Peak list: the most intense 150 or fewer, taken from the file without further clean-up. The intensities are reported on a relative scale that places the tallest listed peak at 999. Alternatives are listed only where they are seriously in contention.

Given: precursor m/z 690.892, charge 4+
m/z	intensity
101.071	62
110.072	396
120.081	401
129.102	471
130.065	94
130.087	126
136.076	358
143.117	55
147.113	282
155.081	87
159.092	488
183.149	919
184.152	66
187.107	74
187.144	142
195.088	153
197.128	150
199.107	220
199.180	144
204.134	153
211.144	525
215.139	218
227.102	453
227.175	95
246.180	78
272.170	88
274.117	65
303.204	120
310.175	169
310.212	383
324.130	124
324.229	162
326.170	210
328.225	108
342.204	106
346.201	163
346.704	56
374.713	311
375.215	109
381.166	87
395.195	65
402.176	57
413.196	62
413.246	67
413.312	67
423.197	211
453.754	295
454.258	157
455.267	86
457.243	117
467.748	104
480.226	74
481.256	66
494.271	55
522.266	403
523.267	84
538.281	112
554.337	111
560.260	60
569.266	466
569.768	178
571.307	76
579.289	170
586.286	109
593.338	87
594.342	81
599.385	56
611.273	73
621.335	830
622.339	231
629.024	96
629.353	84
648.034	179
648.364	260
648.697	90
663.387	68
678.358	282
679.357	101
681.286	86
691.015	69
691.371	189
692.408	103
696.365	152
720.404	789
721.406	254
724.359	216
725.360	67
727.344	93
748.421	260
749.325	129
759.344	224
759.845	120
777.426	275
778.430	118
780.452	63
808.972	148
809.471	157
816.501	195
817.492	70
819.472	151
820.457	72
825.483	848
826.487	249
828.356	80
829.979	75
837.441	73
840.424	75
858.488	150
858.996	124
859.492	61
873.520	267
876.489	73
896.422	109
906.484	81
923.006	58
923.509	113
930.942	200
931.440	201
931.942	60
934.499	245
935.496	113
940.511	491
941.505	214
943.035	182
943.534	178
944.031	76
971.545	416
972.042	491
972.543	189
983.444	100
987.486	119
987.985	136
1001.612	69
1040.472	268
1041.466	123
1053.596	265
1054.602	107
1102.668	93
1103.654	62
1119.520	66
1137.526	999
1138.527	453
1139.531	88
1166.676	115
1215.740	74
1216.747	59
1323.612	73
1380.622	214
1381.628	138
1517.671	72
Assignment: GHEVVVVVPEVSWQLTK(cam)PLNFVVK
Confidence: uncertain
Could also be: none found
Labelled peaks:
| m/z | ion |
|---|---|
| 147.113 | y1 |
| 246.180 | y2 |
| 816.501 | y7 |
| 1001.612 | y8 |
| 1102.668 | y9 |
| 1215.740 | y10 |
| 808.972 | y13^2+ |
| 858.488 | y14^2+ |
| 923.006 | y15^2+ |
| 971.545 | y16^2+ |
| 648.034 | y16^3+ |
| 195.088 | b2 |
| 324.130 | b3 |
| 423.197 | b4 |
| 522.266 | b5 |
| 621.335 | b6 |
| 720.404 | b7 |
| 819.472 | b8 |
| 129.102 | y1-H2O |
| 130.087 | y1-NH3 |
| 328.225 | y3-NH3 |
| 494.271 | a5 |
| 593.338 | a6 |
| 692.408 | a7 |
| 326.170 | internal VPE |
| 402.176 | internal SWQ |
| 727.344 | internal PEVSWQ |
| 101.071 | immonium Q |
| 110.072 | immonium H |
| 120.081 | immonium F |
| 159.092 | immonium W |
| 523.267 | b5 isotope |
| 622.339 | b6 isotope |
| 648.364 | y16^3+ isotope |
| 648.697 | y16^3+ 2nd isotope |
| 721.406 | b7 isotope |
| 809.471 | y13^2+ isotope |
| 858.996 | y14^2+ isotope |
| 859.492 | y14^2+ 2nd isotope |
| 923.509 | y15^2+ isotope |
| 972.042 | y16^2+ isotope |
| 972.543 | y16^2+ 2nd isotope |
| 1216.747 | y10 isotope |

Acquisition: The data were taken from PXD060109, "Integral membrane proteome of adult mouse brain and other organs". The material is from Mus musculus. Experimental condition: genotype: wild type; material: bladder; extract: integral membrane fraction (carbonate-extracted); time: adult. Proteins were cut into peptides with trypsin.